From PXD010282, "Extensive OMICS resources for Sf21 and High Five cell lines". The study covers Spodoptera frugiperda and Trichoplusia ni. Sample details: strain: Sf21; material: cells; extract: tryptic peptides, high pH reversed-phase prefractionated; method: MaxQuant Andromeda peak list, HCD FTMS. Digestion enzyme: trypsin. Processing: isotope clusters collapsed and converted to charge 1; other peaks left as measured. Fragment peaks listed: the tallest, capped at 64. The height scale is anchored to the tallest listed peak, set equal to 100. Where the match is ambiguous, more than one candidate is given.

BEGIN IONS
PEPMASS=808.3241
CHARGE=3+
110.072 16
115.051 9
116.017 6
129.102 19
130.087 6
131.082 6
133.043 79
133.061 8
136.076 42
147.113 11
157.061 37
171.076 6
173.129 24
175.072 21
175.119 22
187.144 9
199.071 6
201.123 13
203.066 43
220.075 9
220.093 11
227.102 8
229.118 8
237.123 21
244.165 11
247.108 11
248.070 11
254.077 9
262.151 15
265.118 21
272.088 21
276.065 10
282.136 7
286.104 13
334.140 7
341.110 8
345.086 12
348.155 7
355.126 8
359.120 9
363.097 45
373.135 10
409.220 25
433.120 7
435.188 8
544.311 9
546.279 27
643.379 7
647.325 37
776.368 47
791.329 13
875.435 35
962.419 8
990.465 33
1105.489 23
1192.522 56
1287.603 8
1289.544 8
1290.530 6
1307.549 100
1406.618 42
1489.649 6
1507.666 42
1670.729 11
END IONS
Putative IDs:
#1 SDC(+57.02)SDSTYTVDSDDVETHFSR [confident, 99%]
PTMs: carbamidomethylation on C3; Chemical formula: C97H143N27O44S; Monoisotopic mass: 2421.9503 Da; Cleavages seen: 16 of 20; Measured neutral mass: 2421.950 Da; Order not fixed by the main ion series: S1-D2, S4-T7
Peak identities:
imm(H): 110.072
imm(C(cam)): 133.043
imm(Y): 136.076
internal-TV-CO: 173.129
a2: 175.072
y1: 175.119
internal-TV: 201.123
b2: 203.066
internal-C(+57.02)S-CO: 220.075
internal-VE: 229.118
internal-TY-CO: 237.123
internal-TY-H2O: 247.108
internal-C(+57.02)S: 248.070
y2: 262.151
internal-TY: 265.118
internal-DC(+57.02): 276.065
b3-H2O: 345.086
b3: 363.097
y3: 409.220
internal-DSDD: 433.120
y4: 546.279
y5: 647.325
y6: 776.368
y7: 875.435
y8: 990.465
y9: 1105.489
y10: 1192.522
y11-H2O: 1289.544
y11-NH3: 1290.530
y11: 1307.549
y12: 1406.618
y13-H2O: 1489.649
y13: 1507.666
y14: 1670.729